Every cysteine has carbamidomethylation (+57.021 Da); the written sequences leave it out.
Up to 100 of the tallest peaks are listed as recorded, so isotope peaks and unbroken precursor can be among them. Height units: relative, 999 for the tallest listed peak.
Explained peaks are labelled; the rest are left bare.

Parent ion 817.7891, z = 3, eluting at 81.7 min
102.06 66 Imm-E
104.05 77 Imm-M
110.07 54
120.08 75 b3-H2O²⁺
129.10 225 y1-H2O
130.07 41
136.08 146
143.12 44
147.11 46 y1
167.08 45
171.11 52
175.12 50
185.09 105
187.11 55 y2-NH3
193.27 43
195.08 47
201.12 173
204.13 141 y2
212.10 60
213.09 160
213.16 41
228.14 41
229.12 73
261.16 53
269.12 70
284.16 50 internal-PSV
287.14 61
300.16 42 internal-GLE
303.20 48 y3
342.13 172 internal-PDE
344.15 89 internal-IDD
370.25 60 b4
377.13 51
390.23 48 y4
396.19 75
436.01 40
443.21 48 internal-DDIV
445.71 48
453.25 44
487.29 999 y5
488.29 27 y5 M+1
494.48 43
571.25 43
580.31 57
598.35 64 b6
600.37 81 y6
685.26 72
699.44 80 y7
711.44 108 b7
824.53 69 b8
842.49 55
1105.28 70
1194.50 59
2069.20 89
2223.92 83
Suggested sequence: AKGLEVLIMPDEIDDIVIPSVGK
Posterior probability: 99%
Alternatives: none
Monoisotopic mass: 2450.3342 Da
Cleavages seen: 11 of 22
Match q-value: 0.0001
Protein: Chaperone protein HtpG (htpG, A0AA87NRT2)
Residues: 464-486
Residues the ladder does not order: A1-L4, E5-V6, M9-I16

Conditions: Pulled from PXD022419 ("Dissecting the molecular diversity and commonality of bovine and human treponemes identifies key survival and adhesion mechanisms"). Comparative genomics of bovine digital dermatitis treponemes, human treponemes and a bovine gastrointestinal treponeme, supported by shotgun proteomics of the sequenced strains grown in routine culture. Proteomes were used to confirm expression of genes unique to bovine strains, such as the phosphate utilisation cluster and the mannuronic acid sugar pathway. Sample details: material: cell pellet. Digested with trypsin. The experiment used Q Exactive as its mass spectrometer.